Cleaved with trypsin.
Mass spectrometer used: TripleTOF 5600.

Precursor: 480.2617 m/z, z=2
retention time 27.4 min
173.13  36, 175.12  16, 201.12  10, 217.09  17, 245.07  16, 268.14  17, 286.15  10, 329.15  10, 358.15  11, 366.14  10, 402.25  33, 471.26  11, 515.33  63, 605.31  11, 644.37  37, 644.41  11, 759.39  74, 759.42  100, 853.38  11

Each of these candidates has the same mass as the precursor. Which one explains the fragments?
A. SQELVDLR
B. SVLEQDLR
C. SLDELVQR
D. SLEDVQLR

Answer C: SLDELVQR. b and y ions matched: 1 for A, 1 for B, 6 for C and 4 for D.

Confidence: very strong, 99%
Labelled peaks: 759.39: y_6; 515.33: y_4; 644.37: y_5; 173.13: a_2; 402.25: y_3; 175.12: y_1; 245.07: int(DE); 471.26: precursor-H2O²⁺; 201.12: b_2; 286.15: y_2-NH3